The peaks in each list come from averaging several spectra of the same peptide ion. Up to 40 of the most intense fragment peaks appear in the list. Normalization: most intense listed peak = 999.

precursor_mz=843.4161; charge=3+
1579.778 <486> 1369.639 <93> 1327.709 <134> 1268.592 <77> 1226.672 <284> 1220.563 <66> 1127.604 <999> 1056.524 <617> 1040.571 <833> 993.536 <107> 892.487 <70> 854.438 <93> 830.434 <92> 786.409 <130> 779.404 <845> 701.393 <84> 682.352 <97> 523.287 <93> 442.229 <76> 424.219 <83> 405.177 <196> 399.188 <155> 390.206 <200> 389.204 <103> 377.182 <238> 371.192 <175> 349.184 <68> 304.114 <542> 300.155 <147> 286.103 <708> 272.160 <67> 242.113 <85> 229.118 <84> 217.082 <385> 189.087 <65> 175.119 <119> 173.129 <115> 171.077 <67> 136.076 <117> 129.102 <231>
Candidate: TDSIPSGYKPLTC[+57.0215]DTLPGYLSSR
Certainty: 99%
Bonds covered: 13 of 22
Order not fixed by the main ion series: T1-D2, P5-Y8, P10-L11, C13-D14, G18-L20
Peaks accounted for:
y1 175.12
y3 349.18
y6 682.35
y7 779.40
y7++ 390.21
y8 892.49
y9 993.54
y11 1268.59
y12 1369.64
y14 1579.78
y15++ 854.44
y19++ 1056.52
b2 217.08
b3 304.11
b3-H2O 286.10
b4-H2O 399.19
a2 189.09
internal PSG 242.11
internal PSGY 405.18
Imm-Y 136.08

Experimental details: Derived from Escherichia coli. Dissociation method: HCD.